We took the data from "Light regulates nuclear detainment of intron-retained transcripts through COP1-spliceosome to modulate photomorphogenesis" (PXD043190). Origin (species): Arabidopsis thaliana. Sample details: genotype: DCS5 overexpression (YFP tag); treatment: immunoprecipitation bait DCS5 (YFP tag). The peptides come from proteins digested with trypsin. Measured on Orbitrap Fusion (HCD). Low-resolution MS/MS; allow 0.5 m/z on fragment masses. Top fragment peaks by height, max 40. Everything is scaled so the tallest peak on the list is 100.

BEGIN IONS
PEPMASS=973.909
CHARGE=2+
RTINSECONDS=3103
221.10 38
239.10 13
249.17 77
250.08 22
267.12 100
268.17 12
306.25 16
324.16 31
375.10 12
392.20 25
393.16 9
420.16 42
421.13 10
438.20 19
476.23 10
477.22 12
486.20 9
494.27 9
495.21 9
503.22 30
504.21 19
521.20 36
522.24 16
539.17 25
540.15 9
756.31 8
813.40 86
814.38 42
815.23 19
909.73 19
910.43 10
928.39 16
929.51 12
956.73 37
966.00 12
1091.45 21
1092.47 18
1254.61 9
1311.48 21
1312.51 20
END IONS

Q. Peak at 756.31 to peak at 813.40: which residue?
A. Gap: 57.09 | Match: glycine (G) | Residue mass: 57.02

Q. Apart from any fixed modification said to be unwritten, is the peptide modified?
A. No modifications to list.

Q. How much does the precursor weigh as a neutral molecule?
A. 1945.803 Da = 2 × (m/z − 1.00728).

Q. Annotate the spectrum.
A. 756.31 [y5], 813.40 [y6], 928.39 [y7], 1091.45 [y8], 1254.61 [y9], 1311.48 [y10], 909.73 [y15²⁺], 267.12 [b2], 324.16 [b3], 438.20 [b4], 539.17 [b5], 910.43 [y7-H2O], 249.17 [b2-H2O], 306.25 [b3-H2O], 420.16 [b4-H2O], 521.20 [b5-H2O], 239.10 [a2], 540.15 [b5+i], 814.38 [y6+i], 929.51 [y7+i], 1092.47 [y8+i], 1312.51 [y10+i]

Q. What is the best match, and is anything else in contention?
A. EHGNTPGYYDGRYWTM
Probability: 99%

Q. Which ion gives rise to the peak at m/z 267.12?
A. For m/z 267.12, the assignment is b2: the first 2 residues (EH), charge 1+.

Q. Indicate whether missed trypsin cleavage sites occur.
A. It contains 1, located after R12.